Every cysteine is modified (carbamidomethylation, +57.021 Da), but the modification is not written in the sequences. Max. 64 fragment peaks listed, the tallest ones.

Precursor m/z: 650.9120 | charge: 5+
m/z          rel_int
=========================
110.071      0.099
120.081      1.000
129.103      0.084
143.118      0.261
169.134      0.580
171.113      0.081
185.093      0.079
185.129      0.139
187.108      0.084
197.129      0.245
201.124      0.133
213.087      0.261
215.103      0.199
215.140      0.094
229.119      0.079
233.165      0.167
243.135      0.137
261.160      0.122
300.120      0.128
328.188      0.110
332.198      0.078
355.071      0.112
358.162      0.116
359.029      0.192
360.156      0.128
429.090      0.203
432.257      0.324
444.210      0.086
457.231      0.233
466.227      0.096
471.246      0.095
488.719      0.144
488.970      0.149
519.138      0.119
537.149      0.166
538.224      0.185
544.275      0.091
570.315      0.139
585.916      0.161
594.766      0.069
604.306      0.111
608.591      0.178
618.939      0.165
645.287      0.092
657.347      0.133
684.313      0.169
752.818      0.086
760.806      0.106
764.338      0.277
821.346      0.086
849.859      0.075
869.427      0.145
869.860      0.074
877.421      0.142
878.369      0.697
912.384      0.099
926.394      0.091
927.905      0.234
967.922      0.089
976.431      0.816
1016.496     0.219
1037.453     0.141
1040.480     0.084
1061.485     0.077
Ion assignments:
mz,ion
432.257,y3
604.306,y5
764.338,y6
877.421,y7
1037.453,y8
752.818,y12++
821.346,y13++
849.859,y14++
878.369,y15++
585.916,y15+++
927.905,y16++
618.939,y16+++
976.431,y17++
684.313,y18+++
1061.485,y19++
215.103,b2
328.188,b3
457.231,b4
570.315,b5
657.347,b6
869.427,b8
1016.496,b9
129.103,y1-H2O
869.860,y15-NH3++
967.922,y17-NH3++
187.108,a2
143.118,internal AV-CO
169.134,internal VP-CO
171.113,internal AV
185.093,internal SP
185.129,internal LA
197.129,internal VP
201.124,internal IS
213.087,internal PD
215.140,internal LE-CO
229.119,internal DL
233.165,internal FL-CO
243.135,internal LE
261.160,internal FL
300.120,internal SPD
332.198,internal FLA
358.162,internal DLE
360.156,internal PDF
471.246,internal DLEI
544.275,internal PDFLA
110.071,immonium H
120.081,immonium F
Top candidate: VDLEISPDFLAVPVGGHENSHCICGN[Deamidated]ERK - 0.98
PTMs: deamidation on N26
Elemental formula: C138H216N40O47S2
Calculated monoisotopic mass: 3249.5183 Da
Error: +1.6 ppm
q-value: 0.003
Protein's organism: Mus musculus
Observed mass: 3249.524 Da
Order taken from the database: V1-D2, P7-D8, E18-H21, G25-N26, E27-K29

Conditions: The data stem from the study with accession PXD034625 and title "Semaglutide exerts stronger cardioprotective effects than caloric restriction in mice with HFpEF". Sample: Mus musculus. Aged female mice were fed a high-fat diet with angiotensin II infusion to model HFpEF, then treated with semaglutide, vehicle or pair feeding, and compared with chow controls. Left ventricle and plasma proteomes were measured. Experimental condition: material: blood plasma. The protein sample was treated with trypsin for digestion. How were the ions fragmented? By HCD.